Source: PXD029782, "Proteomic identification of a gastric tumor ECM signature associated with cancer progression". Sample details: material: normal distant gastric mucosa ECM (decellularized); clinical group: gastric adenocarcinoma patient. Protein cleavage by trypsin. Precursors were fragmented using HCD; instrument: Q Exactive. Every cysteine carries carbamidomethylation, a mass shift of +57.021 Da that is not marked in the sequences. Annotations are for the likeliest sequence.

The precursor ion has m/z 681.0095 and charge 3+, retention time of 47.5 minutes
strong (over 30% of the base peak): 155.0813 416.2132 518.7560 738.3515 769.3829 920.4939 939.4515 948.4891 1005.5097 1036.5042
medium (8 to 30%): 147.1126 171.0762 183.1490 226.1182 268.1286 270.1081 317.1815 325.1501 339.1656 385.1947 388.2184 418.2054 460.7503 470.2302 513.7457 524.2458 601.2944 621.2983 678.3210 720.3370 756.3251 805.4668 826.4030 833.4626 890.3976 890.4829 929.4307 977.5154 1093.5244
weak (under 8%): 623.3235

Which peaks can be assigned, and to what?
147.1126 [y1+], 416.2132 [y4+], 601.2944 [y6+], 769.3829 [y8+], 385.1947 [y8++], 826.4030 [y9+], 939.4515 [y10+], 470.2302 [y10++], 1036.5042 [y11+], 518.7560 [y11++], 1093.5244 [y12+], 270.1081 [b3+], 738.3515 [b8+], 418.2054 [b9++], 948.4891 [b10+], 1005.5097 [b11+], 720.3370 [b8-H2O+], 920.4939 [a10+], 977.5154 [a11+], 155.0813 [int(GP)], 171.0762 [int(P[+15.9949]G)], 226.1182 [int(QP)], 268.1286 [int(GPP[+15.9949])], 325.1501 [int(GPP[+15.9949]G)], 339.1656 [int(P[+15.9949]GPA)], 524.2458 [int(P[+15.9949]GPAGQ)]

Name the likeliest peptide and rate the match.
DGPRGPTGPIGPP[+15.9949]GPAGQPGDK
Chance of being right: 90%
Not ruled out: none

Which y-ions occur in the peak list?
y1, y4, y6, y8, y9, y10, y11 and y12.

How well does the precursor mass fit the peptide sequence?
Expected m/z 681.0081; deviation +2.1 ppm.